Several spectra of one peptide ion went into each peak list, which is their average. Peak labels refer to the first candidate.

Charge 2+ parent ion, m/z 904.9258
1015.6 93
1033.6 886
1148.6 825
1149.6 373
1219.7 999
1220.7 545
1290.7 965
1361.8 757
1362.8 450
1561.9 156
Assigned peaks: 1033.6 -> y10, 1148.6 -> y11 +D, 1219.7 -> y12 +A, 1290.7 -> y13 +A, 1361.8 -> y14 +A, 1015.6 -> y10-H2O, 1149.6 -> y11 13C, 1220.7 -> y12 13C, 1362.8 -> y14 13C
Likeliest peptide: TM(+15.99)AQAAADTGGSVETNLR
Assignment confidence: 0.90
Chemical formula: C71H121N23O30S | Theoretical neutral mass: 1807.8370 Da | Intensity explained: 97% | Stretches of unproven order: T1-Q4, T9-R18

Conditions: Species of origin: Zea mays. Which fragmentation method? HCD. MS2 resolution: low (0.5 m/z tolerance).